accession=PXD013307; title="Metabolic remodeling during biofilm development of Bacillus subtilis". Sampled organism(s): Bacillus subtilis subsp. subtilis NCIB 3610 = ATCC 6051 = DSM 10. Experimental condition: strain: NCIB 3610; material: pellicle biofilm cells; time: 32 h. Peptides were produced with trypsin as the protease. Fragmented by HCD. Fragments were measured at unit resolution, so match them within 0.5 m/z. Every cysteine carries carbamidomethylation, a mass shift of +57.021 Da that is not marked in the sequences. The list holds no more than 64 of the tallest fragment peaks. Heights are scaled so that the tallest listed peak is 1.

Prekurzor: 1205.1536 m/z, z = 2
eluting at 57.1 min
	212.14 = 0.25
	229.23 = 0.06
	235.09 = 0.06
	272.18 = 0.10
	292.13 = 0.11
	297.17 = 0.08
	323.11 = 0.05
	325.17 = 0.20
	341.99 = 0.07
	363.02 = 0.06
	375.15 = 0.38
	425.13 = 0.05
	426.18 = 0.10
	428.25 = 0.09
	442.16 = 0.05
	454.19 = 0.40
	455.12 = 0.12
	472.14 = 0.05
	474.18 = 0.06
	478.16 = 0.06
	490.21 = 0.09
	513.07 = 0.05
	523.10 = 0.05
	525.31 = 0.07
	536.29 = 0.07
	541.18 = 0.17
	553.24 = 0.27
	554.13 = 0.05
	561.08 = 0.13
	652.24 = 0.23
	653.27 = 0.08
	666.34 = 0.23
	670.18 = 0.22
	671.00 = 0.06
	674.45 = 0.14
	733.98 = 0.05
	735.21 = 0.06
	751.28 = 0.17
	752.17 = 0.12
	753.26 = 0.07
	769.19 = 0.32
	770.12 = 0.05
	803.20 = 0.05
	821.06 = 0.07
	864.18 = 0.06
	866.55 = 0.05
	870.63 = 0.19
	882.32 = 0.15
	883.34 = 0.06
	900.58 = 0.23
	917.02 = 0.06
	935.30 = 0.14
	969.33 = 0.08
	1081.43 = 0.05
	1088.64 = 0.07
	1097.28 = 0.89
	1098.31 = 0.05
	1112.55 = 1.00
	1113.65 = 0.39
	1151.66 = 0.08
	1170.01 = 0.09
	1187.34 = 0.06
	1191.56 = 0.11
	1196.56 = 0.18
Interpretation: SEPNLEVISSLKPDLIIADAER
Certainty: high
Modifications: none
Mass error: +5.3 ppm
Explained intensity: 59%
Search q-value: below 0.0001
From protein: Fe(3+)-citrate-binding protein YfmC (yfmC, O34348)
Precursor neutral mass: 2408.293 Da
Order taken from the database: S1-E2, P3-N4, S10-K12, P13-D14, A20-R22
Fragment assignments: 375.15 = y3, 428.25 = b4, 472.14 = y4-H2O, 490.21 = y4, 513.07 = a5, 523.10 = b5-H2O, 541.18 = b5, 561.08 = y5, 652.24 = b6-H2O, 670.18 = b6, 671.00 = b6 isotope, 674.45 = y6, 751.28 = b7-H2O, 769.19 = b7, 770.12 = b7 isotope, 821.06 = y15++, 870.63 = y16++, 882.32 = b8, 900.58 = y8, 935.30 = y17++, 969.33 = b9, 1097.28 = y20++, 1112.55 = y10, 1113.65 = y10 isotope, 1151.66 = b11-H2O